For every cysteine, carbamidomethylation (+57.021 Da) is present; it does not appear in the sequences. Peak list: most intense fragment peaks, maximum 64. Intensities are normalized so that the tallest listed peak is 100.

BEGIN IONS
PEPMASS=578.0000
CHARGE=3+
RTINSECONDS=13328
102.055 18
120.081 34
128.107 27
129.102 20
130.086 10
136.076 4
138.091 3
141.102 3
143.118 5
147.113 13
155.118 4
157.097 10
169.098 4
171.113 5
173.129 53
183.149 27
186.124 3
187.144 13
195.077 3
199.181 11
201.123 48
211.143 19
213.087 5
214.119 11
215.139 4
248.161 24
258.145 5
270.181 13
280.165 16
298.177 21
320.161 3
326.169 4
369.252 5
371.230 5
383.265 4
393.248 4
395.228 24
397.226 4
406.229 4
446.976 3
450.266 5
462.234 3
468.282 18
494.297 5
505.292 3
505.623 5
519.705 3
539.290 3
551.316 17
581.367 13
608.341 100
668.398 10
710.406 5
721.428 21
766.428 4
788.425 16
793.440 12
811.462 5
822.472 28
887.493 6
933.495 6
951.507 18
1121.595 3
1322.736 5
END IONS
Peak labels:
mz,ion
147.11,y1
248.16,y2
395.23,y3
494.30,y4
551.32,y5
608.34,y6
721.43,y7
822.47,y8
951.51,y9
201.12,b2
298.18,b3
668.40,b7
129.10,y1-18
130.09,y1-17
933.50,y9-18
280.17,b3-18
393.25,b4-18
173.13,a2
270.18,a3
143.12,int LG-28
157.10,int GV
171.11,int LG
183.15,int PL-28
187.14,int TL-28
211.14,int PL
214.12,int GGV
215.14,int TL
258.15,int SLG
371.23,int LSLG
468.28,int PLSLG
581.37,int PLSLGI
102.06,imm E
120.08,imm F
Best candidate: VTPLSLGIETLGGVFTK 99%
Modifications: none | Precursor error: -2.1 ppm | Share of listed intensity explained: 79% | Cleavages seen: 12 of 16 | Protein: Stress-70 protein, mitochondrial (HSPA9, P38646) | Position in protein: 440-456 | Species: Homo sapiens | Stretches of unproven order: V1-T2, L4-G7

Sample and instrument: The specimen is from Homo sapiens. Formalin-fixed paraffin-embedded tumor tissues from 20 patients with diffuse large B-cell lymphoma were profiled by super-SILAC spike-in proteomics with hybrid label-free quantification to test whether protein expression segregates the cell-of-origin subtypes (ABC vs GCB). Each patient sample was fractionated into six strong anion exchange fractions, and support vector machines were used to select discriminating proteins. The sample: material: formalin-fixed paraffin-embedded tumor tissue; clinical group: diffuse large B-cell lymphoma; mixed: patient tumor and super-SILAC cell line standard; extract: tryptic peptides, strong anion exchange fractionation. Fragmentation method: HCD.